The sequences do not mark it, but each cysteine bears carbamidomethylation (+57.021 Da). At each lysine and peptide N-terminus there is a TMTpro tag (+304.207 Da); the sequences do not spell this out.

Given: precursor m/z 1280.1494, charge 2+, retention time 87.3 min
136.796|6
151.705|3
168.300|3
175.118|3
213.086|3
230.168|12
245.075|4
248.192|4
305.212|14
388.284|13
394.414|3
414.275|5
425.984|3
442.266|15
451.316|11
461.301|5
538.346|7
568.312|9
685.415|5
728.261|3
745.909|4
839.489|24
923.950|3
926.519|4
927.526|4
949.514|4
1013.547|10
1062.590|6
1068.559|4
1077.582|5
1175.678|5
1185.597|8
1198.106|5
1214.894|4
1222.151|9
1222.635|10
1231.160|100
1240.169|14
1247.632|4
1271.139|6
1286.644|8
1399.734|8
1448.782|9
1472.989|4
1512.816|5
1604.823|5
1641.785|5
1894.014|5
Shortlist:
* HGS(ph)GPNIILTGDSSPGFSK (99%)
Modifications: phosphorylation on S3
Calculated monoisotopic mass: 2558.3027 Da
Precursor mass error: -7.2 ppm
Matched intensity: 66%
Source protein: CREB-regulated transcription coactivator 2 (CRTC2, Q53ET0)
Protein positions: 611-629
Taxon: Homo sapiens
Measured neutral mass: 2558.284 Da
Stretches of unproven order: G2-S3, G4-I7, G11-D12, P15-G16
Peaks accounted for: 305.212 [intact tag], 414.275 [a1], 442.266 [b1], 451.316 [y1], 538.346 [y2], 568.312 [b3-H3PO4], 685.415 [y3], 839.489 [y5], 926.519 [y6], 927.526 [y6 isotope], 949.514 [b7-H3PO4], 1013.547 [y7], 1062.590 [b8-H3PO4], 1175.678 [b9-H3PO4], 1185.597 [y9], 1231.160 [precursor-H3PO4++], 1271.139 [precursor-H2O++], 1286.644 [y10], 1399.734 [y11], 1448.782 [b12-H3PO4], 1512.816 [y12], 1894.014 [y16]

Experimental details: The study covers Homo sapiens and Bos taurus. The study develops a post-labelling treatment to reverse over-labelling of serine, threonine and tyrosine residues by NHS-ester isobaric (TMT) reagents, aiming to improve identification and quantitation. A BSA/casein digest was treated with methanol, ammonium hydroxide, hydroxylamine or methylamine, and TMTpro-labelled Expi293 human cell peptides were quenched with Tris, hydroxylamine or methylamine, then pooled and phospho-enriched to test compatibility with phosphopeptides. Experimental condition: strain: Expi293; material: cell line tryptic peptides; treatment: pooled quench conditions; extract: phosphopeptide enriched (Zr IMAC); pooled channels: Tris, hydroxylamine, methylamine quench. The protease here was trypsin. Setup: Orbitrap Ascend, HCD.